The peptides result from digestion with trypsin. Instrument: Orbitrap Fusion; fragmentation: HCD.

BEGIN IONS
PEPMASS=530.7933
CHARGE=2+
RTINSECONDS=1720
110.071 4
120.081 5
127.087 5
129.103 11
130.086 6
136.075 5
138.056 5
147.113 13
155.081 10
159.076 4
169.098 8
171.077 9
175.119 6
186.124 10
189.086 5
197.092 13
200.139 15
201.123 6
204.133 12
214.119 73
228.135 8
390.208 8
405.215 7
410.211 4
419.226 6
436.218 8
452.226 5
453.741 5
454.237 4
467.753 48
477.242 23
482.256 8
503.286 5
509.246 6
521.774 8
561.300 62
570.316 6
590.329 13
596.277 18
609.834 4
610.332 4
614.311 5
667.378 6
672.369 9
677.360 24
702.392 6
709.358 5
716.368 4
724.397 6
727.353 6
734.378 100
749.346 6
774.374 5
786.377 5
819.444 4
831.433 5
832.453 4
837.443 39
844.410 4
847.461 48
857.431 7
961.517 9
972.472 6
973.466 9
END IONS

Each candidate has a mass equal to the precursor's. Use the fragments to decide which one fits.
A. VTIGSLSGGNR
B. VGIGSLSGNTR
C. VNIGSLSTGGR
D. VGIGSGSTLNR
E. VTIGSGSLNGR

VNIGSLSTGGR, labeled C.

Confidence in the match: 99%
Fragment annotation:
y1 175.12
y4 390.21
y5 477.24
y6 590.33
y7 677.36
y8 734.38
y9 847.46
y10 961.52
b2 214.12
y8-H2O 716.37
b2-NH3 197.09
b5-NH3 454.24
a2 186.12
TG internal 159.08
ST-H2O internal 171.08
ST internal 189.09
NI-CO internal 200.14
SL internal 201.12
NI internal 228.14